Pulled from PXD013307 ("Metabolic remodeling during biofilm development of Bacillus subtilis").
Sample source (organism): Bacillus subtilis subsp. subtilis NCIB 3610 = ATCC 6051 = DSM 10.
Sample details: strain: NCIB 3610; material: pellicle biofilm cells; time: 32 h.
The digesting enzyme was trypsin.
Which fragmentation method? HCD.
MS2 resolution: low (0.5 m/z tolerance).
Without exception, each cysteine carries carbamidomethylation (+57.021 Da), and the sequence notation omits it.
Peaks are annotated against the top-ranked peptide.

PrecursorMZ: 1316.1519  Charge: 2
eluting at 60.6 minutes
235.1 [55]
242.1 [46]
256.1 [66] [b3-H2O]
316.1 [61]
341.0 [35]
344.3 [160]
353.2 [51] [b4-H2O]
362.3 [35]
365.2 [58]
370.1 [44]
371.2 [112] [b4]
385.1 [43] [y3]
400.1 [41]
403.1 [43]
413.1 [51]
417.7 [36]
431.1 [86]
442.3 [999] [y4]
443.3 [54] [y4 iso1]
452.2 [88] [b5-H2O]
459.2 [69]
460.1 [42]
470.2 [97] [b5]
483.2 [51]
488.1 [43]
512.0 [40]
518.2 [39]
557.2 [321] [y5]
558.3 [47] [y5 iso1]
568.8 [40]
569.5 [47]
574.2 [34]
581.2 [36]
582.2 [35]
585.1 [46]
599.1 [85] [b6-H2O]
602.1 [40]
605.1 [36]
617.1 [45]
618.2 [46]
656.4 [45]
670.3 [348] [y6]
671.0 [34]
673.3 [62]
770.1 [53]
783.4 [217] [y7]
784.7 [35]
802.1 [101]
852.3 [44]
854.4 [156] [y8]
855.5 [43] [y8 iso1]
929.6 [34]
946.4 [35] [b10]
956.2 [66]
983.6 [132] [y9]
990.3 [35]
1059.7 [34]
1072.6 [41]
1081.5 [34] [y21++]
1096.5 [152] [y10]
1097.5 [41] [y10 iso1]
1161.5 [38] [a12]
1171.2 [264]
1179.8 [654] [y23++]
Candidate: SSVPVFSGNAENGSSDLEALLDGPLR
How sure: confident
Other possibilities: none
PTMs: none; Elemental formula: C112H179N31O42; Calculated monoisotopic mass: 2630.2824 Da; Share of listed intensity explained: 63%; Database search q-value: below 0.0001